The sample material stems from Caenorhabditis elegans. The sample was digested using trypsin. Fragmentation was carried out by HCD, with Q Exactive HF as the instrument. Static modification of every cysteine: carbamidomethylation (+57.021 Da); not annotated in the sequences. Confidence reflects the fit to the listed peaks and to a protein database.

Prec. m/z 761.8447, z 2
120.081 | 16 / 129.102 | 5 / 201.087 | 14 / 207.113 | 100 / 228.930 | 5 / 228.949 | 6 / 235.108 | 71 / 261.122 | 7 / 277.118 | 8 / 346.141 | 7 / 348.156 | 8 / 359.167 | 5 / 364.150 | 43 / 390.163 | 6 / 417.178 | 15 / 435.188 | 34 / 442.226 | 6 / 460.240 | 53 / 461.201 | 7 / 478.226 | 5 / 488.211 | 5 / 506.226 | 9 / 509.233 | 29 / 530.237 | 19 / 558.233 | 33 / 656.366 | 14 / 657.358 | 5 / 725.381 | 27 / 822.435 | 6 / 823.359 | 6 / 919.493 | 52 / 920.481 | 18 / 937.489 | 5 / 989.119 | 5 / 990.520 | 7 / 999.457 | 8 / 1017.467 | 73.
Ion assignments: y4 at 460.240, y6 at 656.366, y7 at 823.359, y9 at 1017.467, y9++ at 509.233, b2 at 235.108, b3 at 364.150, b4 at 435.188, b5 at 506.226, y1-H2O at 129.102, y4-H2O at 442.226, y7-H3PO4 at 725.381, y8-H3PO4 at 822.435, y9-H3PO4 at 919.493, y9-H2O at 999.457, y10-H3PO4 at 990.520, b3-H2O at 346.141, b4-H2O at 417.178, b5-H2O at 488.211, a2 at 207.113, EA internal at 201.087, FE internal at 277.118, FEA internal at 348.156, PPS[+79.9663]PV internal at 558.233, immonium F at 120.081
Candidates:
1) SFEAAPPS[+79.9663]PVPSEK (0.99)
Monoisotopic mass: 1521.6752 Da
Explained intensity: 87%
Protein: Protein tfg-1 (tfg-1, Q9U1W1)
Protein's organism: Caenorhabditis elegans
Measured neutral mass: 1521.675 Da